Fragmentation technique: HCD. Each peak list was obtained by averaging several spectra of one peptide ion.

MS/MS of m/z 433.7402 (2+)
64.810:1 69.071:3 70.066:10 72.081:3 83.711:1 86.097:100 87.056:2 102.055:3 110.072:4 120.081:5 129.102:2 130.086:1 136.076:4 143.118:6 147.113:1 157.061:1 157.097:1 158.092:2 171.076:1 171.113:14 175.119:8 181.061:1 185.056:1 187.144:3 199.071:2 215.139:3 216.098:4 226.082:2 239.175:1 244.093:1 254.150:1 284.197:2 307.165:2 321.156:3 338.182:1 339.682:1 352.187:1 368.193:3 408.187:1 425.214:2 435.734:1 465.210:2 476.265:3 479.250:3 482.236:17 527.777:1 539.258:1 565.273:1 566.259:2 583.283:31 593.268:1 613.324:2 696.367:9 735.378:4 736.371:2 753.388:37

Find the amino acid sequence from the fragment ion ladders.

The precursor sits at m/z 433.7402 with charge 2+, so the neutral mass is 865.466 Da.

The y-ion series, read from the C-terminus, with a start of 19.018 (water plus a proton):
y1 175.119: +156.101 = R
y2 338.182: +163.063 = Y
y3 425.214: +87.032 = S
y4 482.236: +57.022 = G
y5 583.283: +101.047 = T
y6 696.367: +113.084 = L/I
y7 753.388: +57.021 = G
MH+ exceeds the last y ion by 113.09, corresponding to L/I

Beginning at a proton (1.007), read the b ions from the N-terminus:
b2 171.113: +170.106 = a gap consistent with A + V, or G + L/I
b3 284.197: +113.084 = L/I

Match: IGLTGSYR, calculated mass 865.466 Da. These steps cannot tell L from I.

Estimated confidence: high
Interpreted peaks: immonium L/I (86.097), y7 (753.388), y5 (583.283), y4 (482.236), b2 (171.113), y6 (696.367), y1 (175.119), a2 (143.118), immonium Y (136.076), y7-H2O (735.378), y2-NH3 (321.156), y7-H2O 2+ (368.193), internal-LT (215.139), internal-LT-CO (187.144), y3 (425.214), y7-H2O iso1 (736.371), y1-NH3 (158.092), b3 (284.197), y5-NH3 (566.259), y4-NH3 (465.210), y2 (338.182), y5-H2O (565.273), y3-NH3 (408.187), y6-H2O 2+ (339.682)